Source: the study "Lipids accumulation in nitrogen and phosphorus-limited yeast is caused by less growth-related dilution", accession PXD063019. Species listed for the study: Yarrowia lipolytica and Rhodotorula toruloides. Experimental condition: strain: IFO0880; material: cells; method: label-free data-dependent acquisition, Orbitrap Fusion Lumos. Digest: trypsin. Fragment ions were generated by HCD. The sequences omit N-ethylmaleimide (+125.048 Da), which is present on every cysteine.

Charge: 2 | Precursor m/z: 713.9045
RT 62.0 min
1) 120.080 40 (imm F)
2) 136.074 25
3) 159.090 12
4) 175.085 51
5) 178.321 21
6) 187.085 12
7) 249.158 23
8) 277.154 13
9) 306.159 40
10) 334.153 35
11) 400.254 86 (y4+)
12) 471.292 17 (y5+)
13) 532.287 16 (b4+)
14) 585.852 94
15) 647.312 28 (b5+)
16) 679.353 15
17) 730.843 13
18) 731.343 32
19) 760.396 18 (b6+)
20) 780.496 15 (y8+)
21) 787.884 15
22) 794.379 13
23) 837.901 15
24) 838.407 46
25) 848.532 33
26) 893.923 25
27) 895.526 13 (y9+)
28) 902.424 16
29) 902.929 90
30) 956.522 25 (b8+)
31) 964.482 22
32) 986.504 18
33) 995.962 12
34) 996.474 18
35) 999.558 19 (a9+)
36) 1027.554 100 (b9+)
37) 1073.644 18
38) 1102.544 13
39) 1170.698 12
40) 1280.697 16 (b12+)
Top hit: RFIDDLPVAPGVK
ID confidence: secure
Molecular formula: C66H107N17O18
Precursor mass error: -2.5 ppm
Explained intensity: 34%
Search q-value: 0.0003
Protein match: RHTO0S07e03070g1_1 (FGENESH: predicted gene_7.72, A0A061B724)
Protein positions: 318-330
Organism: Rhodotorula toruloides
Precursor neutral mass: 1425.794 Da